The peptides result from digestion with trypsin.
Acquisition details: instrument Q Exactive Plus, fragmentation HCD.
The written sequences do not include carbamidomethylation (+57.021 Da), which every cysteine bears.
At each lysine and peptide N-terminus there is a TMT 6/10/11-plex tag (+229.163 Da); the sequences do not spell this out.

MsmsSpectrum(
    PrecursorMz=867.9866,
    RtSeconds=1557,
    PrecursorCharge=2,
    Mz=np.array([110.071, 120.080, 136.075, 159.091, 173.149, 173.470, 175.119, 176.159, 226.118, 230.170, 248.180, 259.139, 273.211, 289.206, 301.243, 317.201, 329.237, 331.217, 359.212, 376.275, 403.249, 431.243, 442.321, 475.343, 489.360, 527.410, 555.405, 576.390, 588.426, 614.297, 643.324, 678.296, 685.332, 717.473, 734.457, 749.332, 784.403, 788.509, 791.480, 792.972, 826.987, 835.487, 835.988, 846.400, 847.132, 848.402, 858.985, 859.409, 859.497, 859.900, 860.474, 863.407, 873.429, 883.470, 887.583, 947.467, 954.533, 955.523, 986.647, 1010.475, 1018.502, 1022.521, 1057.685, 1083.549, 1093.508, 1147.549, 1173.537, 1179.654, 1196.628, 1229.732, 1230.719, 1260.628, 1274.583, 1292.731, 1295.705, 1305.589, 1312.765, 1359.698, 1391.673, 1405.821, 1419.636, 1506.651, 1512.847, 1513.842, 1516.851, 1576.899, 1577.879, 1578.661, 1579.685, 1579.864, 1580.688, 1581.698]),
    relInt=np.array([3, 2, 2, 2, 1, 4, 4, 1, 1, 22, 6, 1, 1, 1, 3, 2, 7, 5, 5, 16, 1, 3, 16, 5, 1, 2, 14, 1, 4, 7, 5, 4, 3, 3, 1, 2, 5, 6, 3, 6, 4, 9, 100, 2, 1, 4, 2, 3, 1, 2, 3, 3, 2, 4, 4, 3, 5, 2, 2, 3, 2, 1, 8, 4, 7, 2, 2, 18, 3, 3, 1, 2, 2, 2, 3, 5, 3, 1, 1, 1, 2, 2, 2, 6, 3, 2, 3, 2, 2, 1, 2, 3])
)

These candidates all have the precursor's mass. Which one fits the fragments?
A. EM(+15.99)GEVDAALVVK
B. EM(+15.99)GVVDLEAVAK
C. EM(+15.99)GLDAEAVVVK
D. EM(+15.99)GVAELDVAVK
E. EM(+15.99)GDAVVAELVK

E
How many b and y ions does each candidate match? 6 for A, 4 for B, 6 for C, 6 for D and 18 for E.

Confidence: 0.99
Peak assignments:
230.17 → intact tag
331.22 → a1
359.21 → b1
376.28 → y1
475.34 → y2
588.43 → y3
614.30 → b4-CH4SO
678.30 → b4
685.33 → b5-CH4SO
717.47 → y4
749.33 → b5
784.40 → b6-CH4SO
788.51 → y5
835.99 → p-CH4SO^2
848.40 → b6
858.99 → p-H2O^2
883.47 → b7-CH4SO
887.58 → y6
947.47 → b7
986.65 → y7
1018.50 → b8
1057.69 → y8
1083.55 → b9-CH4SO
1147.55 → b9
1196.63 → b10-CH4SO
1229.73 → y10
1260.63 → b10
1295.71 → b11-CH4SO
1312.77 → y11-CH4SO
1359.70 → b11
Probably co-isolated: VLIPQYGGTSIK [z=2] - b2 442.32, y2 489.36, b3 555.41, y3 576.39, y5 734.46, y6 791.48, y9 1179.65, y10 1292.73, y11 1405.82